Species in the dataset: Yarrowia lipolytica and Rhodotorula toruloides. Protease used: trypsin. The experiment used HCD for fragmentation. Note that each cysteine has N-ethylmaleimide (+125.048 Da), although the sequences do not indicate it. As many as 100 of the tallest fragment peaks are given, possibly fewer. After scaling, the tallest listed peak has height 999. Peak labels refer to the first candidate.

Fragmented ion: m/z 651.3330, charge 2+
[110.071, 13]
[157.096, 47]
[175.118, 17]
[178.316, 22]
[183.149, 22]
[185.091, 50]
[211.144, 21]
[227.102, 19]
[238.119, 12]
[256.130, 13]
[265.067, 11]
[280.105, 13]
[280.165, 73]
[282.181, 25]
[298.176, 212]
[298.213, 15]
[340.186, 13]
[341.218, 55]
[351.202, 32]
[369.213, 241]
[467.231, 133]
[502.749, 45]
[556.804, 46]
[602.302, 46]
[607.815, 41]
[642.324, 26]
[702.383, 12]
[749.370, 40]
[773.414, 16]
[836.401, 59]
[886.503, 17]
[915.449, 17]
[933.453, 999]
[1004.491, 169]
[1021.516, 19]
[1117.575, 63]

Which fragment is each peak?
175.118 = y1+ +R; 602.302 = y6+; 749.370 = y7+ +F; 836.401 = y8+ +S; 933.453 = y9+ +P; 467.231 = y9++; 1004.491 = y10+ +A; 502.749 = y10++; 1117.575 = y11+ +L; 607.815 = y12++ +P; 185.091 = b2+ +SP; 298.176 = b3+ +L; 369.213 = b4+ +A; 915.449 = y9-H2O+; 280.165 = b3-H2O+; 351.202 = b4-H2O+; 157.096 = a2+; 341.218 = a4+; 642.324 = precursor-H2O++; 183.149 = internal PL-CO; 211.144 = internal PL; 238.119 = internal APS-H2O; 256.130 = internal APS; 282.181 = internal PLA

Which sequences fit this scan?
1. SPLAPSFGAQNGR: 99%

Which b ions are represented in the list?
b2, b3 and b4.

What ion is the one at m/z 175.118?
Peak at m/z 175.118, assigned y1+: the last residue (R), charge 1+.

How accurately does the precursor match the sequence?
Calc. m/z 651.3335, error -0.7 ppm.

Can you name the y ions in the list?
y1, y6, y7, y8, y9, y10, y11 and y12.